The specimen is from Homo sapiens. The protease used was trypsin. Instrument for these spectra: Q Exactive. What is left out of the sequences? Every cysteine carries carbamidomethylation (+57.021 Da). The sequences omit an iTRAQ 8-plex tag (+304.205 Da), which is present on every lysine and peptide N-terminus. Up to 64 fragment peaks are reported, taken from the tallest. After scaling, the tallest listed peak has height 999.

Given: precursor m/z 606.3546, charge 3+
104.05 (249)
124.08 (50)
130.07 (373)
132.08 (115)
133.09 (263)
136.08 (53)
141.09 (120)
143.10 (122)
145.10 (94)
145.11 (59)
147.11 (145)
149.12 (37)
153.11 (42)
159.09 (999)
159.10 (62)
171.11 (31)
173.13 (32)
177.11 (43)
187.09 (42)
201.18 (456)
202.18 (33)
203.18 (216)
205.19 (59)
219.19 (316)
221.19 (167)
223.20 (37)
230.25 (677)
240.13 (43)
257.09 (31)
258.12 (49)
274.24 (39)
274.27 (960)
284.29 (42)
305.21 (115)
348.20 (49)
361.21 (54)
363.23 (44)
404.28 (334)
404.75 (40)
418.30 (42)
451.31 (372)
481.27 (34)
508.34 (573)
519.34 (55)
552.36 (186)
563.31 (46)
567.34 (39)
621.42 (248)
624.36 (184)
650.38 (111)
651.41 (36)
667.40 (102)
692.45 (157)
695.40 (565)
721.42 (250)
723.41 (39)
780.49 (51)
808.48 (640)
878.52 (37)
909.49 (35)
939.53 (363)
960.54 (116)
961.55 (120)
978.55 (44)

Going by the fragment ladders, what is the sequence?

Precursor m/z 606.3546, charge 3+, neutral mass 1816.042 Da.

The y ladder begins at 19.018 (water plus a proton) and is read from the C-terminus:
y1 451.31: +432.29 = K(+304.21)
y2 508.34: +57.03 = G
y3 621.42: +113.08 = L/I
y4 692.45: +71.03 = A
Spacing between the final y ion and MH+: 1124.60 = a gap of unknown composition

Beginning at a proton (1.007), read the b ions from the N-terminus:
b1 404.28: +403.27 = V with the terminal +304.21
b2 567.34: +163.06 = Y
b3 624.36: +57.02 = G
b4 695.40: +71.04 = A
b5 808.48: +113.08 = L/I
b6 939.53: +131.05 = M

Between the cleavages of b 939.53 and y 692.45, by the precursor mass: 186.08 = W

The peptide matched here is VYGALMWALGK; its mass is calculated as 1816.053 Da. The masses do not tell L from I, so that choice is not read from the ladders.

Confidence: 99%
Fragment annotation: 451.31 y1, 508.34 y2, 621.42 y3, 692.45 y4, 404.28 b1, 567.34 b2, 624.36 b3, 695.40 b4, 808.48 b5, 939.53 b6, 667.40 a4, 171.11 internal LG, 258.12 internal WA, 104.05 immonium M, 136.08 immonium Y, 159.09 immonium W, 305.21 tag ion